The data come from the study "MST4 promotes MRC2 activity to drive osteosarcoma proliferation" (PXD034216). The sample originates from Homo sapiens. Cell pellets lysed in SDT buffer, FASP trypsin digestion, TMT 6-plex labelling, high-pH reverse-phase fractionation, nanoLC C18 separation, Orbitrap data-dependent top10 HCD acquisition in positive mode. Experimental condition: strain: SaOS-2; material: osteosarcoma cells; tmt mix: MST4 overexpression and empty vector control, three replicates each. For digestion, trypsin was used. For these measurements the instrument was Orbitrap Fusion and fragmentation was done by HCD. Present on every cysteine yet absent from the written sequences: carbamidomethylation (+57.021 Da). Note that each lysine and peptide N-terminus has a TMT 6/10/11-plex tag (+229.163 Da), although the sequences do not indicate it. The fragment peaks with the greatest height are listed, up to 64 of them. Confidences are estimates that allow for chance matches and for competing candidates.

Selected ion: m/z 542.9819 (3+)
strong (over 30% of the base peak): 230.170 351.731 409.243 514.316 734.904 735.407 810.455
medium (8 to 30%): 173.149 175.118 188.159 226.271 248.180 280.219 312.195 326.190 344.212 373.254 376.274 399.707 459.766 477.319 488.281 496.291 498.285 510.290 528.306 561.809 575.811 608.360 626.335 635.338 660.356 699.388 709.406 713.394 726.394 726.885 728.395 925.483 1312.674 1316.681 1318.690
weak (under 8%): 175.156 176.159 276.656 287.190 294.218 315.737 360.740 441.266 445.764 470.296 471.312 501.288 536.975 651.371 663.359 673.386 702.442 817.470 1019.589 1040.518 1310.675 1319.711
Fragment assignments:
376.274	y1
477.319	y2
608.360	y3
709.406	y4
810.455	y5
925.483	y6
1040.518	y7
294.218	b1(2+)
702.442	b2
351.731	b2(2+)
817.470	b3
409.243	b3(2+)
459.766	b4(2+)
1019.589	b5
510.290	b5(2+)
575.811	b6(2+)
626.335	b7(2+)
501.288	b5-18(2+)
536.975	p-18(3+)
230.170	cleaved tag
Match: KDDTTMTK
Posterior probability: 0.99
Elemental formula: C61[13C]12H126N13[15N]3O22S | Calculated mass: 1625.9267 Da | Share of listed intensity explained: 43% | From protein: Limb region 1 protein homolog (LMBR1, Q8WVP7) | Taxon: Homo sapiens | Measured neutral mass: 1625.924 Da | Residues the ladder does not order: none